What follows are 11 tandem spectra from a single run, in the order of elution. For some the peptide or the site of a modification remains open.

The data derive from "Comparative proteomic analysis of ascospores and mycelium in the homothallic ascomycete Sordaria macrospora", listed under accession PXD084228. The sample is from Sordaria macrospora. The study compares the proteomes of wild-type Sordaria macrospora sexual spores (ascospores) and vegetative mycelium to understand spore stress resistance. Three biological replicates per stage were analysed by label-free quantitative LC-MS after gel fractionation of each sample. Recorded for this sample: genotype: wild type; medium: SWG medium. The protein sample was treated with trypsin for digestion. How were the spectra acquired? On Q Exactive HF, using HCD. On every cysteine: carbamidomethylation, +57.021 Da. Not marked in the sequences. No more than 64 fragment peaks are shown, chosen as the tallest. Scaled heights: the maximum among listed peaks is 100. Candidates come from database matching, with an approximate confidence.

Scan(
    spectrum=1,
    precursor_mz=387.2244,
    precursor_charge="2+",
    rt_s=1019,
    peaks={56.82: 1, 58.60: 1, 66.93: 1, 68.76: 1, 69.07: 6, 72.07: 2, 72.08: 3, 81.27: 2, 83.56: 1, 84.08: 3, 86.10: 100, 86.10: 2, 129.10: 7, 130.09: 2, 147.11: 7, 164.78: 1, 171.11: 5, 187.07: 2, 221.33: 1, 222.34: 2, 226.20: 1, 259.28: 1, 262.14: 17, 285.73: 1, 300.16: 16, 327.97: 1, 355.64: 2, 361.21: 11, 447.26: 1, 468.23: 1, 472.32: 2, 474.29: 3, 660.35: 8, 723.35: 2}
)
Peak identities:
y1 +K	147.11
y2 +D	262.14
y3 +V	361.21
y4 +I	474.29
y6 +GE	660.35
b2 +IG	171.11
b3 +E	300.16
y1-H2O	129.10
y1-NH3	130.09
int(GE)	187.07
V immonium	72.08
K-NH3 immonium	84.08
L/I immonium	86.10
Shortlist:
  IGEIVDK	very high, 99%

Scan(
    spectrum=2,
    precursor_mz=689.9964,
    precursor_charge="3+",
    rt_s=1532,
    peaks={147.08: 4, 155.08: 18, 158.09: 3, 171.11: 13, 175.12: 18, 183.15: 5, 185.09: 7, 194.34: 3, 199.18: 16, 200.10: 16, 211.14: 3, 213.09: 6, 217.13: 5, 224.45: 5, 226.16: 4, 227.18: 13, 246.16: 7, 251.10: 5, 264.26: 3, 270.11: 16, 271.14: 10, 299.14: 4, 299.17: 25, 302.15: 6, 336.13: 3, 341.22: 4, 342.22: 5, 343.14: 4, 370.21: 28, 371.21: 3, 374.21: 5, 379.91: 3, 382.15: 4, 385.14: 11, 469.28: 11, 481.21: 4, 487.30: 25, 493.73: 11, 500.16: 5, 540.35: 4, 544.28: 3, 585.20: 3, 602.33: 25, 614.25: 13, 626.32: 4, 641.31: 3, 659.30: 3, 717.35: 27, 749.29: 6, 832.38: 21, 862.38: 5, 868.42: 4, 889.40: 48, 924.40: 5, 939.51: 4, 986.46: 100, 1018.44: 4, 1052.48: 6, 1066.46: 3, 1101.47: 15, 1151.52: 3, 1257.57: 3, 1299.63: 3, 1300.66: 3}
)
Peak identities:
y1 +R	175.12
y2 +A	246.16
y3 +Q	374.21
y4 +L	487.30
y5 +D	602.33
y6 +D	717.35
y7 +D	832.38
y8 +G	889.40
y9 +P	986.46
y9(2+)	493.73
y10 +D	1101.47
y12 +GV	1257.57
b2 +VA	171.11
b3 +Q	299.17
b4 +A	370.21
b5 +V	469.28
b12	868.42
y1-NH3	158.09
int(PG)	155.08
int(DP-CO)	185.09
int(AQ)	200.10
int(DP)	213.09
int(DPG)	270.11
int(AQA)	271.14
int(DPGD)	385.14
int(PGDDD)	500.16
Shortlist:
  VAQAVGGGGGGGVDPGDDDLQAR	very high, 99%

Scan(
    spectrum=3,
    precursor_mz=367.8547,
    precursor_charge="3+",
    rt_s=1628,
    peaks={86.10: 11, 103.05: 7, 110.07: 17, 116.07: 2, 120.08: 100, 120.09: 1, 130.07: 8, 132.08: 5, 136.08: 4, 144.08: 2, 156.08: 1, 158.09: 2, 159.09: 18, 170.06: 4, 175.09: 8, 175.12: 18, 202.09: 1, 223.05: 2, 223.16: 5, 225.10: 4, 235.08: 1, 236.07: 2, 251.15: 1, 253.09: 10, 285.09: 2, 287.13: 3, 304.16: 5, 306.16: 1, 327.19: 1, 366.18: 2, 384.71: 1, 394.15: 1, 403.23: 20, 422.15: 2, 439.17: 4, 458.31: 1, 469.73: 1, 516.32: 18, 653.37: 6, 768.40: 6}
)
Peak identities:
y1 +R	175.12
y2 +E	304.16
y3 +V	403.23
y4 +I	516.32
y5 +H	653.37
y5(2+)	327.19
y6 +D	768.40
y6(2+)	384.71
y1-NH3	158.09
y2-NH3	287.13
a2	306.16
int(HI-CO)	223.16
int(DH-CO)	225.10
int(HI)	251.15
int(DH)	253.09
int(DHI)	366.18
int(WDH)	439.17
L/I immonium	86.10
H immonium	110.07
F immonium	120.08
W immonium	159.09
Shortlist:
  FWDHIVER	very high, 99%

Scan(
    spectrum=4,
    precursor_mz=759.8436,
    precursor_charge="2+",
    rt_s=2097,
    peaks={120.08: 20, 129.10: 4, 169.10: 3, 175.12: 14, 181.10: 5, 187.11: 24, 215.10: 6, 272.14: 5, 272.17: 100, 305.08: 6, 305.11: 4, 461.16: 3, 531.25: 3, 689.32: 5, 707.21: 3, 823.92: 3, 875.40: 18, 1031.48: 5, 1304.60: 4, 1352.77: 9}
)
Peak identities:
y1 +R	175.12
y2 +P	272.17
y5 +GSD	531.25
y7 +SA	689.32
y8 +W	875.40
y10 +GV	1031.48
y13 +DGT	1304.60
b2 +DV	215.10
a2	187.11
Shortlist:
  DVDGTGVWSAGSDPR	very high, 99%

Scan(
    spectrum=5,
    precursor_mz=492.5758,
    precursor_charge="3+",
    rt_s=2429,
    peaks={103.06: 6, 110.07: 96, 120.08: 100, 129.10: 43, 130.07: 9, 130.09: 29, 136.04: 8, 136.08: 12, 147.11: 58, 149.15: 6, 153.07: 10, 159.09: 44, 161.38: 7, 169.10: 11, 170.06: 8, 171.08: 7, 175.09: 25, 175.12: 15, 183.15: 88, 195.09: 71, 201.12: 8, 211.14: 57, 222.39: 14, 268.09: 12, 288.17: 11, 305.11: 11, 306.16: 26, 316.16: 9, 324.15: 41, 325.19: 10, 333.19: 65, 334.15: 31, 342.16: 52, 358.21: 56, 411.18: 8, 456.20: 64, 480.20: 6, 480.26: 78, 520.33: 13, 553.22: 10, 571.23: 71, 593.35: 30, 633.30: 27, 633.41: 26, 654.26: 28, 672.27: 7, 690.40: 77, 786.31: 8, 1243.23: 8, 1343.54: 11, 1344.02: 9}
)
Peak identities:
y1 +K	147.11
y2 +W	333.19
y3 +F	480.26
y4 +I	593.35
y5 +P	690.40
b2 +HG	195.09
b3 +F	342.16
b4 +N	456.20
b5 +D	571.23
b6 +T	672.27
b7 +N	786.31
y1-H2O	129.10
y1-NH3	130.09
y2-NH3	316.16
b3-H2O	324.15
b5-H2O	553.22
b6-H2O	654.26
int(PI-CO)	183.15
int(PI)	211.14
int(FW-CO)	306.16
int(NPI)	325.19
int(FW)	334.15
int(PIF)	358.21
H immonium	110.07
F immonium	120.08
W immonium	159.09
Shortlist:
  HGFNDTNPIFWK	very high, 99%

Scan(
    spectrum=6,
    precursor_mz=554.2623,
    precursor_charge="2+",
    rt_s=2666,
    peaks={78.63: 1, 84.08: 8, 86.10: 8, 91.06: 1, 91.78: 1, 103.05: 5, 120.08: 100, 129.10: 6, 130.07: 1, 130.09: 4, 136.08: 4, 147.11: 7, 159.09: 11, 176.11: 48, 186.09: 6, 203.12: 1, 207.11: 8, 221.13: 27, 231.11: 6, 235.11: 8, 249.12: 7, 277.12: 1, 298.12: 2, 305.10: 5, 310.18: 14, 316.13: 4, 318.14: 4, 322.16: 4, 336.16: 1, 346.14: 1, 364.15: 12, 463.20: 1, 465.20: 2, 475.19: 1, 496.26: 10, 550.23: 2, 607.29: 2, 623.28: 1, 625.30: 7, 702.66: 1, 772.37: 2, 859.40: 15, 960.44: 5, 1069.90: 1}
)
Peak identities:
y1 +K	147.11
y2 +Y	310.18
y3 +W	496.26
y4 +E	625.30
y5 +F	772.37
y6 +S	859.40
y7 +T	960.44
b2 +FT	249.12
b3 +S	336.16
y1-H2O	129.10
y1-NH3	130.09
y4-H2O	607.29
b2-H2O	231.11
b3-H2O	318.14
a2	221.13
int(SF-CO)	207.11
int(SF)	235.11
int(FE)	277.12
int(EW-H2O)	298.12
int(EW)	316.13
int(SFE-H2O)	346.14
int(SFE)	364.15
int(FEW)	463.20
int(TSFE)	465.20
int(SFEW)	550.23
K-NH3 immonium	84.08
F immonium	120.08
Y immonium	136.08
W immonium	159.09
Shortlist:
  FTSFEWYK	very high, 99%

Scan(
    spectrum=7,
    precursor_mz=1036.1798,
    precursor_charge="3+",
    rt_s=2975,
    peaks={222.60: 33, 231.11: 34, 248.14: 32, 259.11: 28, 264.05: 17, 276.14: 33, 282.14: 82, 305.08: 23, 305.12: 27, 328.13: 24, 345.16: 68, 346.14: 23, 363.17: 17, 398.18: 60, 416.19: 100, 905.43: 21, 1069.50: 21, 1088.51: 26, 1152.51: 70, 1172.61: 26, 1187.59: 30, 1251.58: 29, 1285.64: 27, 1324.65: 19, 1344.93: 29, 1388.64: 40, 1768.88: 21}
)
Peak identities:
y8(2+)	398.18
y11 +DIE	1152.51
y12 +V	1251.58
y13 +H	1388.64
y17	1768.88
b2 +QF	276.14
b3 +S	363.17
y11-CH4SO	1088.51
y24-H2O(2+)	1187.59
b2-NH3	259.11
b3-H2O	345.16
b3-NH3	346.14
b4-H2O	416.19
a2	248.14
int(PPS)	282.14
Shortlist:
  QFSAPPSPPAEASAPAVIHVDIEQTGTGGM(+15.99)K	low, 60%

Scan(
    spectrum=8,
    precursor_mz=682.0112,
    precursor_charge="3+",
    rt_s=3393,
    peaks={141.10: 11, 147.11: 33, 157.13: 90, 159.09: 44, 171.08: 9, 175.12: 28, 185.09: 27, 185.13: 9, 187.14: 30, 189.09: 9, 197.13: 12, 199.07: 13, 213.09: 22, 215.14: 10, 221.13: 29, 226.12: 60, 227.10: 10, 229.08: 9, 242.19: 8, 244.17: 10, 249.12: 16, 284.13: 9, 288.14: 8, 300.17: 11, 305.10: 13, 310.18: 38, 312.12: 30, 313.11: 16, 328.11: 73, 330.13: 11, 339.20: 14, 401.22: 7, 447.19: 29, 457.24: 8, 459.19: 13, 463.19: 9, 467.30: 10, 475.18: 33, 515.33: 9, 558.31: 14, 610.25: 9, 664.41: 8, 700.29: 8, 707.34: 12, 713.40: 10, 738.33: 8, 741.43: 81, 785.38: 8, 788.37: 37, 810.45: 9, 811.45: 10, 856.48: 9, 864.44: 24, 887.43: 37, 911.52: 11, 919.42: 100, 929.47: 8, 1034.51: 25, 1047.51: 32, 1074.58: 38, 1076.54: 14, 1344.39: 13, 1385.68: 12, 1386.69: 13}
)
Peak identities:
y1 +K	147.11
y2 +Y	310.18
y3 +F	457.24
y5 +SY	707.34
y7 +PD	919.42
y8 +K	1047.51
b2 +AI	185.13
b14-H2O(2+)	785.38
a2	157.13
int(PDD)	328.11
int(PQL)	339.20
int(PDSY)	463.19
int(PQLK)	467.30
int(PDDF)	475.18
int(PDSYF)	610.25
int(PDDFPQ)	700.29
Shortlist:
  AIPDDFPQLKPDSYFYK	very high, 99%

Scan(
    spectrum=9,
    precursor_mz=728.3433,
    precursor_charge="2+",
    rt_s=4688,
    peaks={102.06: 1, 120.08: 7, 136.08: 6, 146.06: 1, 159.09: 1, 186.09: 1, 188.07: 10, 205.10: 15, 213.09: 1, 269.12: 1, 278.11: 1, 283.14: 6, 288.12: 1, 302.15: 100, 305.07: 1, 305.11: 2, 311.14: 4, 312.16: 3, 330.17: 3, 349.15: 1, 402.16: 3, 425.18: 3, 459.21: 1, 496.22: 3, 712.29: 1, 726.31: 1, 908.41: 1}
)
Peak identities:
y1 +W	205.10
y2 +P	302.15
b2 +FY	311.14
b3 +N	425.18
b4 +A	496.22
b6 +TD	712.29
b8-H2O	908.41
a2	283.14
int(NA)	186.09
int(YN)	278.11
int(ATD)	288.12
int(TDL-H2O)	312.16
int(TDL)	330.17
int(YNA)	349.15
int(NATD)	402.16
E immonium	102.06
F immonium	120.08
Y immonium	136.08
W immonium	159.09
Shortlist:
  FYNATDLTEVPW	very high, 99%

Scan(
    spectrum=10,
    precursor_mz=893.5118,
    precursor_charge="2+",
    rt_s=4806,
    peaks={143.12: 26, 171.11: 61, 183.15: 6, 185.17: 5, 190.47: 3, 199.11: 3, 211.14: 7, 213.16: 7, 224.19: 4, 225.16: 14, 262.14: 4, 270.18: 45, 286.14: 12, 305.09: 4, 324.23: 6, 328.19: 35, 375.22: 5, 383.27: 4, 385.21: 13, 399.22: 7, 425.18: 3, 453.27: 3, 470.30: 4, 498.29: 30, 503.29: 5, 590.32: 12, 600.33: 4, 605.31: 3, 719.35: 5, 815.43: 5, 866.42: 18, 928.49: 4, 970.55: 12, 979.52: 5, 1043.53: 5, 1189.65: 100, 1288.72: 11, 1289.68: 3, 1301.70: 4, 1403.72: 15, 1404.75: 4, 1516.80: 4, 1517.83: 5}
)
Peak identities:
y2 +DK	262.14
y3 +L	375.22
y4 +Q	503.29
y5 +S	590.32
y6 +E	719.35
y7 +F	866.42
y8 +L	979.52
y10 +PL	1189.65
y11 +V	1288.72
y12 +D	1403.72
b2 +AV	171.11
b3 +V	270.18
b4 +L	383.27
b5 +D	498.29
a2	143.12
a5	470.30
int(PL-CO)	183.15
int(VL-CO)	185.17
int(PL)	211.14
int(VL)	213.16
int(PLL)	324.23
int(VLD)	328.19
Shortlist:
  AVVLDVPLLFESQLDK	high, 90%

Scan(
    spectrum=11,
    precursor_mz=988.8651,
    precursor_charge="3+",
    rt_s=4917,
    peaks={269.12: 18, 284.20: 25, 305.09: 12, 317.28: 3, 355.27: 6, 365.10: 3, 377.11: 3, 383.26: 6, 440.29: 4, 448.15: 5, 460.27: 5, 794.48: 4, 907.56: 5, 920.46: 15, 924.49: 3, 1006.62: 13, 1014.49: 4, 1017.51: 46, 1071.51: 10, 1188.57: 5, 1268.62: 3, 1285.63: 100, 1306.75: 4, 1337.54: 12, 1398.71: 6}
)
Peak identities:
y3 +WVR	460.27
y7	920.46
y8 +P	1017.51
y10 +GN	1188.57
y11 +P	1285.63
y12 +L	1398.71
b3 +LGL	284.20
b4 +V	383.26
b5 +G	440.29
b9	794.48
b10 +L	907.56
b11 +V	1006.62
b14 +ADN	1306.75
y11-NH3	1268.62
a4	355.27
int(PGN)	269.12
int(DNM(+15.99))	377.11
int(ADNM(+15.99))	448.15
Shortlist:
  LGLVGPGTVLVADNM(+15.99)ILPGNPPYAEWVR	high, 90%